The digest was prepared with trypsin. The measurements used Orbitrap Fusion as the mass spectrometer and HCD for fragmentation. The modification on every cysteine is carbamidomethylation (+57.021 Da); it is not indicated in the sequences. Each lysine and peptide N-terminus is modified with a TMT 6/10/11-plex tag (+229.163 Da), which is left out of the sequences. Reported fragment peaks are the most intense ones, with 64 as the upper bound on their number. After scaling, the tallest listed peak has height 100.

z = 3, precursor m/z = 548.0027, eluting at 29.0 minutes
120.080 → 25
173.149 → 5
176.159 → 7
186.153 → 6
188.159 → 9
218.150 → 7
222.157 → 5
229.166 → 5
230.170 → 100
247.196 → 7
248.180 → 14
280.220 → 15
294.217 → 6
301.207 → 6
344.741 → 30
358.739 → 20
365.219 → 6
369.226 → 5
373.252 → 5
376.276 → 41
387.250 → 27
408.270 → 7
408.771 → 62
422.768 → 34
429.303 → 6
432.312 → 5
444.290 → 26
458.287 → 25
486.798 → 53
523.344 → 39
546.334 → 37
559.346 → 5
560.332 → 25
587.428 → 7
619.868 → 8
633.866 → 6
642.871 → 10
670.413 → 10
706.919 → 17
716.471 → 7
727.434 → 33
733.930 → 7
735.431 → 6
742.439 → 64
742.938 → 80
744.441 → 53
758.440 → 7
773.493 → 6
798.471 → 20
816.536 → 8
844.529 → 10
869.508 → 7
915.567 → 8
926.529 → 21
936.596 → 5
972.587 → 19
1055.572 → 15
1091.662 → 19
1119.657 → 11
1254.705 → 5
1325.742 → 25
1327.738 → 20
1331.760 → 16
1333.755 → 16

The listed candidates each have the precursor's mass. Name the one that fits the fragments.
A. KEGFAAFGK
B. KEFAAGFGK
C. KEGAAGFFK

C, sequence KEGAAGFFK. The counts of b and y ions that match are 11 for A, 8 for B and 23 for C.

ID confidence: high
Assigned peaks:
F immonium	120.080
tag ion	230.170
b_1++	294.217
b_2++	358.739
y_1	376.276
b_3++	387.250
b_4++	422.768
b_5++	458.287
b_6++	486.798
y_2	523.344
b_7++	560.332
b_1	587.428
b_8++	633.866
y_3	670.413
b_2	716.471
y_4	727.434
b_3	773.493
y_5	798.471
a_4	816.536
b_4	844.529
y_6	869.508
b_5	915.567
y_7	926.529
b_6	972.587
y_8	1055.572
a_7	1091.662
b_7	1119.657